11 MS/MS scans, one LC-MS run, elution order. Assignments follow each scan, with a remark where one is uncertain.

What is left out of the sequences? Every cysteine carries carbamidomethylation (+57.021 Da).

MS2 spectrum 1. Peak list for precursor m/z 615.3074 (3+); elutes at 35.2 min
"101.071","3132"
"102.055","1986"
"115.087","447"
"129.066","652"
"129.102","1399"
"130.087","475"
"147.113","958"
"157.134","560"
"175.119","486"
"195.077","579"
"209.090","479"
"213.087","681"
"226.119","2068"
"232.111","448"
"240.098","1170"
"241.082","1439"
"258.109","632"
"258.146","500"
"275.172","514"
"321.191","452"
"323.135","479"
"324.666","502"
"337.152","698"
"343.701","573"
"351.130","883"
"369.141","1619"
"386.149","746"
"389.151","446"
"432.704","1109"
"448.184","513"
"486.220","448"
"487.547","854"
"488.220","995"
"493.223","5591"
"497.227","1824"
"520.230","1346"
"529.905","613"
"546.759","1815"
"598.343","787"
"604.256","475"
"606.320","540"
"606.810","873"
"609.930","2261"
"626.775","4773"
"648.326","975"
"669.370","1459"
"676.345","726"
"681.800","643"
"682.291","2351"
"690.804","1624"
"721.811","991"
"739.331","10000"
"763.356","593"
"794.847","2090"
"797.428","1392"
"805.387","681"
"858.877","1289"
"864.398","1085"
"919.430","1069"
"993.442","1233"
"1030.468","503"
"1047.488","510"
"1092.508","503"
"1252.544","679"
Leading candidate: ALREQAQQNECQIQK
Reliability: 90%
Alternatives: none found
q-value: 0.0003
Peaks accounted for: 101.071: immonium Q | 102.055: immonium E | 669.370: b6+ | 129.102: y1-H2O+ | 797.428: b7+ | 919.430: y7+ | 147.113: y1+ | 676.345: y5+ | 805.387: y6+ | 157.134: a2+ | 275.172: y2+ | 1047.488: y8+ | 1030.468: y8-NH3+ | 258.146: y2-NH3+ | 130.087: y1-NH3+

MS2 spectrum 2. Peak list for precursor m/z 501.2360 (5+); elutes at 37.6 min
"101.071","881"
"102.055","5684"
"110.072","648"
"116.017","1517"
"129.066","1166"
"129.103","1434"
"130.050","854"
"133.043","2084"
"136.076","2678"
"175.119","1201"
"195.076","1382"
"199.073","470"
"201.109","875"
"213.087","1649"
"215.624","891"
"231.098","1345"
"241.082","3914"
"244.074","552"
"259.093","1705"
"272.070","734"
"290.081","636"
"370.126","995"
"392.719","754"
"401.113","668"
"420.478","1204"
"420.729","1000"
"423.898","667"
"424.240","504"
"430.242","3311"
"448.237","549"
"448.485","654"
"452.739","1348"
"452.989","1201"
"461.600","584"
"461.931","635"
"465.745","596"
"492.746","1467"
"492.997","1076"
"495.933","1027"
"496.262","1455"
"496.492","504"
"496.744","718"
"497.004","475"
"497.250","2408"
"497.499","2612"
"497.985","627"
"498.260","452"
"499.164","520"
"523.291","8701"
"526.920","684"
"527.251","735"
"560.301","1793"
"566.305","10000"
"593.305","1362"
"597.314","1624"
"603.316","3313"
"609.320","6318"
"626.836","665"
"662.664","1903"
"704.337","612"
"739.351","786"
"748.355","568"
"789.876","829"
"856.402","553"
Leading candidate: EEEECEEGQIPRPRPQHPER
Reliability: 80%
Alternatives: something else (20%)
Peaks accounted for: 566.305: y14+++ | 523.291: y13+++ | 609.320: y15+++ | 102.055: a1+ | 241.082: b2-H2O+ | 133.043: immonium C(cam) | 662.664: y16+++ | 259.093: b2+ | 231.098: a2+ | 175.119: y1+ | 370.126: b3-H2O+ | 101.071: immonium Q | 201.109: y3++ | 272.070: int EC-H2O | 423.898: y10+++ | 626.836: y10-NH3++ | 110.072: immonium H | 290.081: int EC | 461.931: y11+++ iso1 | 461.600: y11+++ | 499.164: b4-H2O+

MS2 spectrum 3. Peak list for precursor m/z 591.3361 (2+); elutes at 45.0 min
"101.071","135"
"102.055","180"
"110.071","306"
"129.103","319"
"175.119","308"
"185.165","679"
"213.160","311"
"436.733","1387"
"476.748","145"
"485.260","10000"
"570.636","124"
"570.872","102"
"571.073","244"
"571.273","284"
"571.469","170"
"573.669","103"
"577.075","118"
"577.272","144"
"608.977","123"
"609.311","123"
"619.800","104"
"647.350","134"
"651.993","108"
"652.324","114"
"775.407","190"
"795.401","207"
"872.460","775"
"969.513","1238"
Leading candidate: LVPPQESQKR
Reliability: 99%
Alternatives: none found
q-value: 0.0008
Peaks accounted for: 485.260: y8++ | 436.733: y7++ | 969.513: y8+ | 872.460: y7+ | 185.165: a2+ | 213.160: b2+ | 175.119: y1+ | 775.407: y6+ | 102.055: immonium E | 476.748: y8-NH3++ | 101.071: immonium Q | 647.350: y5+

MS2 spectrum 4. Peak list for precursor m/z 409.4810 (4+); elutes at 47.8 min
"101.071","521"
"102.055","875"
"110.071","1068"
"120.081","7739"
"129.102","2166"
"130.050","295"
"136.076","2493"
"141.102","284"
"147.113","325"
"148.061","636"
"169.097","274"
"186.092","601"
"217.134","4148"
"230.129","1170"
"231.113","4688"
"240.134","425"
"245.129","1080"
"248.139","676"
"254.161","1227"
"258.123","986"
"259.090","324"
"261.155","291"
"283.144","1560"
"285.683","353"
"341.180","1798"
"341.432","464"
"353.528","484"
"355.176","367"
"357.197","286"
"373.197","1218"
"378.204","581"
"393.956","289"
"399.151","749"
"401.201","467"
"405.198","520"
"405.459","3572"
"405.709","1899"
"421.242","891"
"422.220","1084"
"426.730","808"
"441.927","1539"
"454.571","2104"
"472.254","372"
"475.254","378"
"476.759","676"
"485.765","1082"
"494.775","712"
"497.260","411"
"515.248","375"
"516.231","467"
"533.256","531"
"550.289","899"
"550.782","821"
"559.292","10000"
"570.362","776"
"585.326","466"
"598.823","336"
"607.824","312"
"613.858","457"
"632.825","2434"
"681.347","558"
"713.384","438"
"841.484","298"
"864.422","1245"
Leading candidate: FYPADDVKKPLVNK via the M+1 peak
Reliability: 35%
Alternatives: something else (65%)
Peaks accounted for: 120.081: immonium F | 136.076: immonium Y | 129.102: y1-H2O+ | 283.144: a2+ | 441.927: y12+++ | 570.362: y5+ | 399.151: int PADD | 613.858: y11++ | 285.683: y5++ | 147.113: y1+ | 261.155: y2+

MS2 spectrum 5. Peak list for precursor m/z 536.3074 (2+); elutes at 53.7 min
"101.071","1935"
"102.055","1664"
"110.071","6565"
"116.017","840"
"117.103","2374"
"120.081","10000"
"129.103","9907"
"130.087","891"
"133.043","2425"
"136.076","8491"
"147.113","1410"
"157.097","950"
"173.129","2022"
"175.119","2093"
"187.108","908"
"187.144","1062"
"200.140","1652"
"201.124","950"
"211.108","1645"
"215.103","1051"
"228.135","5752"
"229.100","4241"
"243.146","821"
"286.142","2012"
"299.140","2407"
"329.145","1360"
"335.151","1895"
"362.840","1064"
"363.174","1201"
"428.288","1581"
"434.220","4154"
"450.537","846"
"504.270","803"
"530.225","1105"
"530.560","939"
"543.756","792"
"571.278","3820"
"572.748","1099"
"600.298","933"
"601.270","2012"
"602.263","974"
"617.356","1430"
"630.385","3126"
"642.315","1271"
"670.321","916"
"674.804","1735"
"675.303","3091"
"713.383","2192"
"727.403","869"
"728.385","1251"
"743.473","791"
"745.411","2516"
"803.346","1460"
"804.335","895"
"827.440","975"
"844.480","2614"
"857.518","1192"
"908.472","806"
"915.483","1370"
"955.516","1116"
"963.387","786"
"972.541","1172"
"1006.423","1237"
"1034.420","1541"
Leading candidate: VQVEENKIL
Reliability: 90%
Alternatives: none found
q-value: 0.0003
Peaks accounted for: 228.135: b2+ | 844.480: y7+ | 745.411: y6+ | 101.071: immonium Q | 102.055: immonium E | 200.140: a2+ | 211.108: b2-NH3+ | 728.385: y6-NH3+ | 972.541: y8+ | 955.516: y8-NH3+ | 727.403: y6-H2O+

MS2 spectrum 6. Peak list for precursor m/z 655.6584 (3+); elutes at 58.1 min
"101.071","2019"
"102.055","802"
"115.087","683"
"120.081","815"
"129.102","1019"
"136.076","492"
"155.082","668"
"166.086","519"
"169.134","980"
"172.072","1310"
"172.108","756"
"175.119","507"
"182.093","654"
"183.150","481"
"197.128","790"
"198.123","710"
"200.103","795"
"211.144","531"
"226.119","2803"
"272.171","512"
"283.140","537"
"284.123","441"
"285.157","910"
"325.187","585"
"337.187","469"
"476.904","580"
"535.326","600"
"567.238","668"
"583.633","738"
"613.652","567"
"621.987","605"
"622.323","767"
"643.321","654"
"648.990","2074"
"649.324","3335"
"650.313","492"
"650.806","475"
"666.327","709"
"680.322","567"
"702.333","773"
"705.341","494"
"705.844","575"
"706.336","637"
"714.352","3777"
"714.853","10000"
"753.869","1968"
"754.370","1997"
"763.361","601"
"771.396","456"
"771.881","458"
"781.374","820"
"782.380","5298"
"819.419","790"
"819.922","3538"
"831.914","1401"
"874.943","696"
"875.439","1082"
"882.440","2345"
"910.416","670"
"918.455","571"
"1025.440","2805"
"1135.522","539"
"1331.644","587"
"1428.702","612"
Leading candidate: QATVGPVNTSRPGMFNMR via the M+2 peak
Reliability: 90%
Alternatives: none found
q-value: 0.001
Peaks accounted for: 782.380: y14++ | 649.324: p-NH3+++ | 882.440: y16++ | 648.990: p-H2O+++ | 101.071: a1+ | 754.370: y13++ iso1 | 753.869: y13++ | 831.914: y15++ | 120.081: immonium F | 200.103: b2+ | 172.108: a2+ | 182.093: b2-H2O+ | 705.844: y12++ iso1 | 283.140: b3-H2O+ | 175.119: y1+ | 705.341: y12++ | 284.123: b3-NH3+

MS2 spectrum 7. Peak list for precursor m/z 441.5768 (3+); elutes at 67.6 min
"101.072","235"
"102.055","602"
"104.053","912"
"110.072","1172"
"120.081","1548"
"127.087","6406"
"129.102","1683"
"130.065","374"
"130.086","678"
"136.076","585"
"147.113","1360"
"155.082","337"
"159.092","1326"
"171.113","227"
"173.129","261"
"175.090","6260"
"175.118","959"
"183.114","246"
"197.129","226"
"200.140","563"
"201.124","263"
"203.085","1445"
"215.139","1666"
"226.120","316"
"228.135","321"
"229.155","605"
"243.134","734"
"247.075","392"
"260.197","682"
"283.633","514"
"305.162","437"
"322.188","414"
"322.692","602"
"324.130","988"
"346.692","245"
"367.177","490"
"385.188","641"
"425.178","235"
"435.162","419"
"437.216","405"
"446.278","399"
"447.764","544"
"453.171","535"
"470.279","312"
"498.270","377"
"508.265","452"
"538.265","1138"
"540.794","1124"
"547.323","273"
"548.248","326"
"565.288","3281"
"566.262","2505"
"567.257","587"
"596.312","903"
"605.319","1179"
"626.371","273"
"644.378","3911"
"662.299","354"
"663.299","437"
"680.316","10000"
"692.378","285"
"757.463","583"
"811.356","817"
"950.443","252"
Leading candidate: LEADHIPTWLK
Reliability: 99%
Alternatives: none found
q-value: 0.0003
Peaks accounted for: 644.378: y5+ | 566.262: b5+ | 129.102: y1-H2O+ | 215.139: a2+ | 147.113: y1+ | 159.092: immonium W | 605.319: y10++ | 110.072: immonium H | 538.265: a5+ | 540.794: y9++ | 324.130: int ADH | 596.312: y10-H2O++ | 243.134: b2+ | 260.197: y2+ | 130.086: y1-NH3+ | 385.188: int PTW | 322.692: y5++ | 102.055: immonium E | 757.463: y6+ | 447.764: y7++ | 453.171: int EADH | 283.633: b5++ | 367.177: int PTW-H2O | 437.216: int ADHI | 446.278: y3+ | 498.270: int IPTW | 548.248: b5-H2O+ | 547.323: y4+ | 626.371: y5-H2O+

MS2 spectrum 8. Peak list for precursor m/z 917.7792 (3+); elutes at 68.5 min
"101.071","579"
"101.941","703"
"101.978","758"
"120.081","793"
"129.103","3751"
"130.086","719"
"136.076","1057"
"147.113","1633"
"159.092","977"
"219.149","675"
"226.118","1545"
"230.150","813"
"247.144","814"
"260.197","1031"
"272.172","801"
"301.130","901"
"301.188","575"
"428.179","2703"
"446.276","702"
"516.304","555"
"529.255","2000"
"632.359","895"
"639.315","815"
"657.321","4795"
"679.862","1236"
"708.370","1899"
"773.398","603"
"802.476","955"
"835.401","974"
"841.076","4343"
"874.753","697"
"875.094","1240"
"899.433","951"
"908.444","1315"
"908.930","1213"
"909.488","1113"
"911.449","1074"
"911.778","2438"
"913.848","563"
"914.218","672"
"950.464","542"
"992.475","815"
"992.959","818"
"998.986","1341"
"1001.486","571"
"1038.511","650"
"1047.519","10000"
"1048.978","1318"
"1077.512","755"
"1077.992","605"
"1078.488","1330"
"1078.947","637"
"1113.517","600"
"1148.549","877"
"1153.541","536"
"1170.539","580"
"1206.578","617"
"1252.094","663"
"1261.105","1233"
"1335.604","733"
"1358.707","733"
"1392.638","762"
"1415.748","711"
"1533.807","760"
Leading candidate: KTPQSDPPPEEEGPDDTKGIWWLK via the M+1 peak
Reliability: 99%
Alternatives: none found
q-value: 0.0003
Peaks accounted for: 1047.519: y18++ | 657.321: b6+ | 129.103: y1-H2O+ | 428.179: int PQSD | 911.778: p-NH3+++ | 708.370: y12++ | 147.113: y1+ | 226.118: int PQ | 998.986: y17++ | 875.094: y23+++ iso1 | 679.862: y11++ | 1261.105: y22++ | 911.449: p-H2O+++ | 260.197: y2+ | 159.092: immonium W | 802.476: y6+ | 632.359: y4+ | 1148.549: y20++ | 639.315: b6-H2O+ | 230.150: b2+ | 1392.638: b13+ | 1077.512: b10+ | 1335.604: b12+ | 1358.707: y11+ | 130.086: y1-NH3+ | 1415.748: y12+ | 446.276: y3+ | 874.753: y23+++ | 1252.094: y22-H2O++ | 1038.511: y18-H2O++ | 1206.578: b11+ | 101.071: immonium Q | 516.304: y8++ | 950.464: y16++

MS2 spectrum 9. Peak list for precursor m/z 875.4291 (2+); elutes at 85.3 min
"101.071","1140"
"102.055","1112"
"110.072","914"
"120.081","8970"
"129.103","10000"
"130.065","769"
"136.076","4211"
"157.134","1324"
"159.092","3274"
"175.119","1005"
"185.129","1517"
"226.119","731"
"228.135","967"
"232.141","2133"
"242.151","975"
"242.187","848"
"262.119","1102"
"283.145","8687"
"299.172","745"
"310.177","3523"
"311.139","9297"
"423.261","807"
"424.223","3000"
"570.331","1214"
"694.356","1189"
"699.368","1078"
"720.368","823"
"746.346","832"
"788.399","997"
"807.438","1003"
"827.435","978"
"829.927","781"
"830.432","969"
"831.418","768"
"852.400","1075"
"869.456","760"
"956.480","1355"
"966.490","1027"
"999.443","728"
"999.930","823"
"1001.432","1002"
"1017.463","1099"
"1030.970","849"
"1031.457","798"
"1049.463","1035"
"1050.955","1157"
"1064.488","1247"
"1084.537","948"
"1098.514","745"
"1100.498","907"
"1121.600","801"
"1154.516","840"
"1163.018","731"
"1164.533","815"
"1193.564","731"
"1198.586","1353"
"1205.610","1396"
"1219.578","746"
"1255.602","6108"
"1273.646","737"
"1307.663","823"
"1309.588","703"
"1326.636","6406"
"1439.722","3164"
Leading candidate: FYLAGNQEQEFLKY
Reliability: 99%
Alternatives: none found
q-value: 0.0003
Peaks accounted for: 311.139: b2+ | 120.081: immonium F | 283.145: a2+ | 1326.636: y11+ | 1255.602: y10+ | 136.076: immonium Y | 310.177: y2+ | 1439.722: y12+ | 424.223: b3+ | 185.129: int LA | 956.480: y7+ | 1198.586: y9+ | 157.134: int LA-CO | 570.331: y4+ | 101.071: immonium Q | 102.055: immonium E | 699.368: y5+ | 827.435: y6+ | 242.151: int LAG | 1084.537: y8+ | 242.187: int LK | 720.368: y12++ | 423.261: y3+ | 1309.588: b11-H2O+

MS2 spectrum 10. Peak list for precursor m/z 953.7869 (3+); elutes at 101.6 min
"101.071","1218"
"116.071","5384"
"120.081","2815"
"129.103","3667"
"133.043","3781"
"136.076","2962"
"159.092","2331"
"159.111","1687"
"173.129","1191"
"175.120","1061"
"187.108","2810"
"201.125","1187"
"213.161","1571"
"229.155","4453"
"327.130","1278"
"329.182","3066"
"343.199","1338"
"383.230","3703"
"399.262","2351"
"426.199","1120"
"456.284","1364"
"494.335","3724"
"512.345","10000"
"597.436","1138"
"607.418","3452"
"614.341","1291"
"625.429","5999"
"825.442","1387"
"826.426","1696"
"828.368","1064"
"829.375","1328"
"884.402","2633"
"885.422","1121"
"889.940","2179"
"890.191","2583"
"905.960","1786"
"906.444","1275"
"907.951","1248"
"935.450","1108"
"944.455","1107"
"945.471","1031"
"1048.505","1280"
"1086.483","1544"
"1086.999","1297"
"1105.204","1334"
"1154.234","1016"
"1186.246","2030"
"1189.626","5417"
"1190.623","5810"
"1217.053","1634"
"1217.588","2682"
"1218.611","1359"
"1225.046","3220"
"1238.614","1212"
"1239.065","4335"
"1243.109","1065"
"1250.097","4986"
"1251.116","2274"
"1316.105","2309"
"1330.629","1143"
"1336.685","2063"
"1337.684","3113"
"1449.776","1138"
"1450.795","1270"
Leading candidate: SLCPGEWIDRWNEQREN[+0.9840]GTFPGPL
Reliability: 45%
Alternatives: SLCPGEWIDRWN[+0.9840]EQRENGTFPGPL (10%); something else (45%)
Peaks accounted for for the first candidate: 1250.097: y21++ | 229.155: y2+ | 1239.065: b20++ | 133.043: immonium C(cam) | 383.230: y4+ | 120.081: immonium F | 159.092: immonium W | 1316.105: b22++ | 1086.483: b17++ | 101.071: immonium Q | 173.129: a2+ | 201.125: b2+

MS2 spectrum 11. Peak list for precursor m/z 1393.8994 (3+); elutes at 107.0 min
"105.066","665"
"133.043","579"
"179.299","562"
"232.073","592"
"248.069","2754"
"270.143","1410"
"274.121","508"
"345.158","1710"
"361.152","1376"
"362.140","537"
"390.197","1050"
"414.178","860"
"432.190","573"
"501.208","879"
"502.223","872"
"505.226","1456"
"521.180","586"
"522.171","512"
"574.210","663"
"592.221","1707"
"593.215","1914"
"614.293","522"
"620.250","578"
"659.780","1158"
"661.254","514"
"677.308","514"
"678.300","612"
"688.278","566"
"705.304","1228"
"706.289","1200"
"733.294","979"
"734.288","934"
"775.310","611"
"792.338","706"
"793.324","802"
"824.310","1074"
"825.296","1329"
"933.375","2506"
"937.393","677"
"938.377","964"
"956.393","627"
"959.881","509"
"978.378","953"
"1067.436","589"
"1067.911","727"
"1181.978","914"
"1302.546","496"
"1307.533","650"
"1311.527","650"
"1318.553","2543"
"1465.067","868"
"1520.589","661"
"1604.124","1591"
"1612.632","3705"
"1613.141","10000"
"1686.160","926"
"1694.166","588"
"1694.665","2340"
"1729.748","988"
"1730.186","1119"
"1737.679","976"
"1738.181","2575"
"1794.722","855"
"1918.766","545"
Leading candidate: none found

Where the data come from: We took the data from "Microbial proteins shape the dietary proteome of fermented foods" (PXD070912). Sample conditions: material: tempeh; extract: SDS lysate, S-Trap tryptic peptides. Enzymatic digestion was performed using trypsin. The mass spectrometer used was Orbitrap Exploris 480, with HCD as the fragmentation method.